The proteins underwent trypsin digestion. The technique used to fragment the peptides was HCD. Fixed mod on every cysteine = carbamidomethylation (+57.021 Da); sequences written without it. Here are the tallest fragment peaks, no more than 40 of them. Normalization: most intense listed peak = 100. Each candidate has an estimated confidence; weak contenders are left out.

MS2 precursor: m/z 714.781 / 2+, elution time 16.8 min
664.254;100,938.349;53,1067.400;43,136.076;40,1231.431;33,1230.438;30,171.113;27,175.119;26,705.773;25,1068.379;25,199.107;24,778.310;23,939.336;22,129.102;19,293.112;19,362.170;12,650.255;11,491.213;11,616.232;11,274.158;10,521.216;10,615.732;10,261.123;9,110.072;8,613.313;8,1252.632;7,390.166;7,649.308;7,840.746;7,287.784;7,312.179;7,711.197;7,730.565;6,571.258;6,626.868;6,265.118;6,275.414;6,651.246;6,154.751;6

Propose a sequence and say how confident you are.
TPYECQECGER
Certainty: 99%

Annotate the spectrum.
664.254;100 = y10 2+,938.349;53 = y7,1067.400;43 = y8,136.076;40 = imm Y,1231.431;33 = ?,1230.438;30 = y9,171.113;27 = a2,175.119;26 = y1,705.773;25 = prec-H2O 2+,1068.379;25 = b8,199.107;24 = b2,778.310;23 = y6,939.336;22 = ?,129.102;19 = ?,293.112;19 = int(YE),362.170;12 = b3,650.255;11 = y5,491.213;11 = b4,616.232;11 = y9 2+ M+1,274.158;10 = ?,521.216;10 = y4,615.732;10 = y9 2+,261.123;9 = int(PY),110.072;8 = ?,613.313;8 = ?,1252.632;7 = ?,390.166;7 = int(PYE),649.308;7 = ?,840.746;7 = ?,287.784;7 = ?,312.179;7 = ?,711.197;7 = ?,730.565;6 = ?,571.258;6 = ?,626.868;6 = ?,265.118;6 = int(YE-CO),275.414;6 = ?,651.246;6 = b5,154.751;6 = ?

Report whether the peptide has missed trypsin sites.
There are none.

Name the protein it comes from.
Zinc finger protein 473 (ZNF473, Q8WTR7), residues 513 to 523.